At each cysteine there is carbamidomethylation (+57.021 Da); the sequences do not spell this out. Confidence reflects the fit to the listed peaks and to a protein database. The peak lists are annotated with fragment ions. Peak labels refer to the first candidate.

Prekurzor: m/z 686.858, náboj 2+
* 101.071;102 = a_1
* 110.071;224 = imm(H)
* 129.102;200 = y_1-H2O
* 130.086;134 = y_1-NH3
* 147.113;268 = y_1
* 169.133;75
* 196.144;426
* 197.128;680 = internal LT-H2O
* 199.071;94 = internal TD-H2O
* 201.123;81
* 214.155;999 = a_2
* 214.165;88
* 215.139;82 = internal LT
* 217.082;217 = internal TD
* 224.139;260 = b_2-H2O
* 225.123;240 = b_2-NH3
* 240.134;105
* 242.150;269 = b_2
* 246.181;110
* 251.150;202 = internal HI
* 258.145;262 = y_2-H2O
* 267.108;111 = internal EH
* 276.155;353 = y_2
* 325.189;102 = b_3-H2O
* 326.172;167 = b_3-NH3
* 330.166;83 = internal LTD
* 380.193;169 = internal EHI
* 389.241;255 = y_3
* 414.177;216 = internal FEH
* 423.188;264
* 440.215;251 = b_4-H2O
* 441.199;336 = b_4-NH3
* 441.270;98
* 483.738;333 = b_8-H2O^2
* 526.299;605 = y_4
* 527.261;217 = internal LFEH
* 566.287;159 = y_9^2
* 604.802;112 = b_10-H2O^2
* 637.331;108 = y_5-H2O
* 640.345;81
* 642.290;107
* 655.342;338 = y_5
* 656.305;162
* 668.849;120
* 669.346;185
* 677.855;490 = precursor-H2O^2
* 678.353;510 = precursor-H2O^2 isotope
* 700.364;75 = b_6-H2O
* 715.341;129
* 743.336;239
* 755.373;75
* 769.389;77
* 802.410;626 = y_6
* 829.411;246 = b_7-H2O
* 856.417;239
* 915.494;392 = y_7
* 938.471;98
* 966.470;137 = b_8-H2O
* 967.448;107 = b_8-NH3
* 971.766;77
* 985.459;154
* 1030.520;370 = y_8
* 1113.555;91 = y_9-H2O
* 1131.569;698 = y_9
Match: QLTDLFEHIEK
ID confidence: 99%
Modified residues: none | Explained intensity: 80% | Cleavages seen: 9 of 10 | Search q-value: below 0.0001 | Residues whose order the peaks leave open: Q1-L2

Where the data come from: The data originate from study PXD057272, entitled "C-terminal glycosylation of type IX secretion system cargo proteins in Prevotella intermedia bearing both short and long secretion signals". Sampled organism(s): Prevotella intermedia ATCC 25611 = DSM 20706. Sample conditions: strain: ATCC 25611; medium: brain-heart infusion and tryptic soy broth with hemin, vitamin K and cysteine; time: 24 h growth. Proteins were cut into peptides with trypsin. Source instrument: Orbitrap Fusion Lumos.